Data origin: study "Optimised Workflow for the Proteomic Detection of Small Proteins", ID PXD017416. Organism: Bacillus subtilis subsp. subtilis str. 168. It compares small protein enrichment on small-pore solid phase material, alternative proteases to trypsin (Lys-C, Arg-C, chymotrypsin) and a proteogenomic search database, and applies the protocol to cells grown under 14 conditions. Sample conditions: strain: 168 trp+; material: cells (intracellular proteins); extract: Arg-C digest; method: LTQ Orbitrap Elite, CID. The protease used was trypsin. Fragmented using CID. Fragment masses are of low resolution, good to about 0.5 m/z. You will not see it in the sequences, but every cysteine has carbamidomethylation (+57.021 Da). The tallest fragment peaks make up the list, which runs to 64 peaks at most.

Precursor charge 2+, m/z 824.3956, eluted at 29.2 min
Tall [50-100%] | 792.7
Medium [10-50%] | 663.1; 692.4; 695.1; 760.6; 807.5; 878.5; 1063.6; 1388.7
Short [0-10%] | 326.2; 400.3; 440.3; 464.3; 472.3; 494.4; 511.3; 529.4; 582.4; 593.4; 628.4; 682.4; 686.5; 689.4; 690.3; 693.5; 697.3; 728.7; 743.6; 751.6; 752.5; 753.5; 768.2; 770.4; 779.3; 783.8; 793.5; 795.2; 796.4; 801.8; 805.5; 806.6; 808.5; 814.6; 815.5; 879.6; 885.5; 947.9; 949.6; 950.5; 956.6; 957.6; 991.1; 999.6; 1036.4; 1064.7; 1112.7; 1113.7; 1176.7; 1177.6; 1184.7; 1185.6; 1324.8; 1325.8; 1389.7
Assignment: KMPDLNAADVEAAM(+15.99)R
ID confidence: 0.99
Elemental formula: C67H114N20O24S2; Mass error: +0.6 ppm; Matched intensity: 48%; Cleavages seen: 10 of 14; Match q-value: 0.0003; From protein: Large ribosomal subunit protein uL11 (rplK, Q06796); Location: 112-126; Precursor neutral mass: 1646.777 Da; Cleavage: one end was not made by the enzyme; Order not shown by the fragments: P3-D4, A12-R15
Peak identities:
| m/z | ion |
|---|---|
| 464.3 | y4 |
| 472.3 | b4 |
| 593.4 | y5 |
| 682.4 | b6-NH3 |
| 692.4 | y6 |
| 693.5 | y6 isotope |
| 695.1 | y13++ |
| 760.6 | y14++ |
| 807.5 | y7 |
| 808.5 | y7 isotope |
| 878.5 | y8 |
| 879.6 | y8 isotope |
| 949.6 | y9 |
| 950.5 | y9 isotope |
| 956.6 | b9 |
| 957.6 | b9 isotope |
| 1063.6 | y10 |
| 1064.7 | y10 isotope |
| 1176.7 | y11 |
| 1177.6 | y11 isotope |
| 1184.7 | b11 |
| 1185.6 | b11 isotope |
| 1388.7 | y13 |
| 1389.7 | y13 isotope |